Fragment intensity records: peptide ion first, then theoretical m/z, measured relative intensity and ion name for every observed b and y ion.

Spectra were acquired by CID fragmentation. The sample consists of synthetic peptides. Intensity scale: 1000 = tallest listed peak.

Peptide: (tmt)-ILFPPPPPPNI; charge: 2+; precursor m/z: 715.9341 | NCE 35
• mz=603.41 int=1000 = b3
• mz=828.46 int=770 = y8
• mz=537.30 int=290 = y5
• mz=440.25 int=240 = y4
• mz=634.36 int=180 = y6
• mz=894.57 int=140 = b6
• mz=700.46 int=130 = b4
• mz=991.62 int=110 = b7
• mz=797.51 int=90 = b5
• mz=731.41 int=60 = y7
• mz=343.20 int=50 = y3
• mz=456.34 int=50 = b2
• mz=975.53 int=40 = y9
• mz=1088.67 int=30 = b8

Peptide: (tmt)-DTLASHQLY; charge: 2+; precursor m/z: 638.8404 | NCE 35
• mz=491.76 int=1000 = b7 2+
• mz=548.30 int=720 = b8 2+
• mz=854.46 int=100 = b6
• mz=427.73 int=70 = b6 2+
• mz=717.40 int=70 = b5
• mz=560.28 int=20 = y4
• mz=718.35 int=20 = y6
• mz=345.20 int=10 = b1
• mz=423.22 int=10 = y3
• mz=559.33 int=10 = b3

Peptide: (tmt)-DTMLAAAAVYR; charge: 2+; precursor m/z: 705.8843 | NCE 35
• mz=1066.57 int=1000 = y10
• mz=690.37 int=780 = b4
• mz=345.20 int=729 = b1
• mz=974.52 int=627 = b8
• mz=577.29 int=593 = b3
• mz=903.48 int=542 = b7
• mz=832.44 int=508 = b6
• mz=721.40 int=491 = y7
• mz=834.48 int=475 = y8
• mz=965.52 int=475 = y9
• mz=1073.59 int=475 = b9
• mz=761.41 int=441 = b5
• mz=437.25 int=424 = y3
• mz=650.36 int=339 = y6
• mz=446.24 int=322 = b2
• mz=1236.65 int=322 = b10
• mz=579.32 int=153 = y5
• mz=508.29 int=119 = y4
• mz=533.79 int=51 = y10 2+
• mz=338.18 int=34 = y2
• mz=483.27 int=17 = y9 2+

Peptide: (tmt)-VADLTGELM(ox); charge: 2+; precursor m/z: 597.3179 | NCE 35
• mz=1028.58 int=1000 = b8
• mz=915.50 int=860 = b7
• mz=279.14 int=440 = y2
• mz=566.25 int=300 = y5
• mz=515.30 int=280 = b3
• mz=729.43 int=260 = b5
• mz=465.20 int=180 = y4
• mz=628.39 int=150 = b4
• mz=786.46 int=100 = b6
• mz=400.28 int=40 = b2
• mz=408.18 int=30 = y3
• mz=794.36 int=30 = y7
• mz=329.24 int=20 = b1
• mz=679.33 int=20 = y6
• mz=865.40 int=20 = y8

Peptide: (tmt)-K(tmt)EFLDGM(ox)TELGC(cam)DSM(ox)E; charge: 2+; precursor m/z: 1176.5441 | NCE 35
• mz=1091.65 int=1000 = b5
• mz=985.98 int=625 = b13 2+
• mz=1029.50 int=281 = b14 2+
• mz=1103.02 int=188 = b15 2+
• mz=976.62 int=125 = b4
• mz=1261.44 int=125 = y11
• mz=1525.80 int=125 = b9
• mz=714.21 int=94 = y6
• mz=716.47 int=94 = b2
• mz=827.29 int=94 = y7
• mz=928.47 int=94 = b12 2+
• mz=1638.88 int=94 = b10
• mz=587.43 int=62 = b1
• mz=657.19 int=62 = y5
• mz=763.40 int=62 = b9 2+
• mz=819.94 int=62 = b10 2+
• mz=863.54 int=62 = b3
• mz=848.46 int=31 = b11 2+
• mz=1057.38 int=31 = y9
• mz=1148.67 int=31 = b6
• mz=1295.71 int=31 = b7
• mz=1396.75 int=31 = b8

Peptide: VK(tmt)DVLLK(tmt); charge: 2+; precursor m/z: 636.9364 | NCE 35
• mz=376.28 int=1000 = y1
• mz=489.36 int=640 = y2
• mz=602.44 int=530 = y3
• mz=587.40 int=510 = y6 2+
• mz=897.60 int=490 = b6
• mz=784.51 int=440 = b5
• mz=457.33 int=420 = b2
• mz=671.43 int=370 = b4
• mz=816.54 int=350 = y5
• mz=572.36 int=40 = b3
• mz=701.51 int=30 = y4
• mz=449.30 int=20 = b6 2+

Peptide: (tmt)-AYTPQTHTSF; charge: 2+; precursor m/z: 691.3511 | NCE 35
• mz=565.32 int=1000 = b3
• mz=608.81 int=440 = b9 2+
• mz=514.77 int=310 = b7 2+
• mz=891.48 int=280 = b6
• mz=790.43 int=190 = b5
• mz=491.22 int=90 = y4
• mz=817.38 int=90 = y7
• mz=592.27 int=60 = y5
• mz=1028.54 int=60 = b7
• mz=464.27 int=40 = b2
• mz=301.21 int=30 = b1
• mz=565.30 int=30 = b8 2+
• mz=354.17 int=20 = y3
• mz=662.37 int=20 = b4
• mz=918.43 int=20 = y8
• mz=1081.49 int=20 = y9

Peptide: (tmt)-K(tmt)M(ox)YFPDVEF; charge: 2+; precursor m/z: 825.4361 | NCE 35
• mz=628.84 int=1000 = b6 2+
• mz=742.90 int=490 = b8 2+
• mz=678.38 int=240 = b7 2+
• mz=1044.60 int=190 = b4
• mz=522.80 int=140 = b4 2+
• mz=606.28 int=120 = y5
• mz=509.22 int=40 = y4
• mz=587.43 int=40 = b1
• mz=753.35 int=40 = y6
• mz=897.53 int=30 = b3
• mz=734.46 int=20 = b2
• mz=571.33 int=10 = b5 2+
• mz=1256.67 int=10 = b6
• mz=1355.74 int=10 = b7

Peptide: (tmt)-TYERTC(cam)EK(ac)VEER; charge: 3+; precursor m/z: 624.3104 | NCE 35
• mz=848.91 int=1000 = b11 2+
• mz=784.38 int=420 = b10 2+
• mz=719.86 int=190 = b9 2+
• mz=670.33 int=180 = b8 2+
• mz=770.86 int=170 = y11 2+
• mz=702.38 int=150 = y5
• mz=304.16 int=140 = y2
• mz=532.27 int=90 = y4
• mz=433.20 int=80 = y3
• mz=585.28 int=80 = b7 2+
• mz=831.42 int=60 = y6
• mz=390.22 int=50 = b4 2+
• mz=494.28 int=50 = b2
• mz=1169.55 int=50 = b7
• mz=1092.50 int=40 = y8
• mz=331.22 int=30 = b1
• mz=520.76 int=30 = b6 2+
• mz=991.45 int=30 = y7
• mz=689.33 int=20 = y10 2+
• mz=175.12 int=10 = y1
• mz=416.21 int=10 = y6 2+
• mz=496.23 int=10 = y7 2+
• mz=624.80 int=10 = y9 2+

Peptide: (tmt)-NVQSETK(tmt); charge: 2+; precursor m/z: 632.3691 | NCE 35
• mz=821.46 int=1000 = y5
• mz=787.41 int=988 = b5
• mz=477.32 int=963 = y2
• mz=443.28 int=768 = b2
• mz=571.34 int=756 = b3
• mz=920.53 int=756 = y6
• mz=344.21 int=744 = b1
• mz=693.40 int=695 = y4
• mz=376.28 int=598 = y1
• mz=606.37 int=512 = y3
• mz=658.37 int=293 = b4
• mz=888.46 int=268 = b6
• mz=460.77 int=98 = y6 2+
• mz=347.20 int=12 = y4 2+

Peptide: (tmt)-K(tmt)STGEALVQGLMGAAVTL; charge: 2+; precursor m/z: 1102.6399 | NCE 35
• mz=937.03 int=1000 = b15 2+
• mz=986.57 int=600 = b16 2+
• mz=901.52 int=400 = b14 2+
• mz=771.97 int=330 = b11 2+
• mz=837.49 int=270 = b12 2+
• mz=866.00 int=240 = b13 2+
• mz=1037.09 int=240 = b17 2+
• mz=715.42 int=160 = b10 2+
• mz=1244.76 int=150 = b8
• mz=686.91 int=100 = b9 2+
• mz=1145.69 int=90 = b7
• mz=1372.82 int=90 = b9
• mz=1542.93 int=60 = b11
• mz=961.57 int=50 = b5
• mz=1032.61 int=40 = b6
• mz=1673.97 int=40 = b12
• mz=587.43 int=20 = b1
• mz=960.52 int=20 = y10
• mz=1243.71 int=20 = y13
• mz=1429.77 int=20 = y15
• mz=832.53 int=10 = b4